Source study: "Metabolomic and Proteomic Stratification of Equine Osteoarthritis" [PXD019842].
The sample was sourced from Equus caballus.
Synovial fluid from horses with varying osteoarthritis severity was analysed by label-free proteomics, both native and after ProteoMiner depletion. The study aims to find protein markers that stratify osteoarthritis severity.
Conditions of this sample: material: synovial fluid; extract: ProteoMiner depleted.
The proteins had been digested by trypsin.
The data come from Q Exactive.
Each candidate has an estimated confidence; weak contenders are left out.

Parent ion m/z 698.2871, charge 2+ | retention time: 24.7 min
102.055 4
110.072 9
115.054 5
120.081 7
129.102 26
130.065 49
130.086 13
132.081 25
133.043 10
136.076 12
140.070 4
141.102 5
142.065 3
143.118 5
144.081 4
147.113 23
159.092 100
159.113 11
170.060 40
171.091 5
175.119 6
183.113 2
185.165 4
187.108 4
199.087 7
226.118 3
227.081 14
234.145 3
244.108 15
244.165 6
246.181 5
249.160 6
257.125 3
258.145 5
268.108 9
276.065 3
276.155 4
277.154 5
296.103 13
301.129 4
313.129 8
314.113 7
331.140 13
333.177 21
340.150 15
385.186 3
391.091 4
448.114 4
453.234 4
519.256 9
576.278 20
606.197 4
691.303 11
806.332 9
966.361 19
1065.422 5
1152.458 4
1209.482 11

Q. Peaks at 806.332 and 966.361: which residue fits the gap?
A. The interval measures 160.029 and matches cysteine (C) with carbamidomethylation, residue mass 160.031.

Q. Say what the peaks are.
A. {"y1": 147.113, "y2": 276.155, "y3": 333.177, "y4": 519.256, "y5": 576.278, "y6": 691.303, "y7": 806.332, "y8": 966.361, "y9": 1065.422, "y10": 1152.458, "y11": 1209.482, "b2": 244.108, "b3": 331.140, "y1-H2O": 129.102, "y1-NH3": 130.086, "y2-H2O": 258.145, "b3-H2O": 313.129, "SV-CO internal": 159.113, "SV internal": 187.108, "C(+57.02)D internal": 276.065, "GWG internal": 301.129, "C(+57.02)DD internal": 391.091, "C(+57.02)DDG internal": 448.114, "imm. E": 102.055, "imm. C(cam)": 133.043, "imm. W": 159.092}

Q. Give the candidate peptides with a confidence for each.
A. WGSVC(+57.02)DDGWGEK
Certainty: confident, 99%

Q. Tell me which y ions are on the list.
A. y1, y2, y3, y4, y5, y6, y7, y8, y9, y10 and y11.

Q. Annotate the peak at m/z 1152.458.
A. At m/z 1152.458 the ion is y10, which denotes the last 10 residues (SVCDDGWGEK), charge 1+.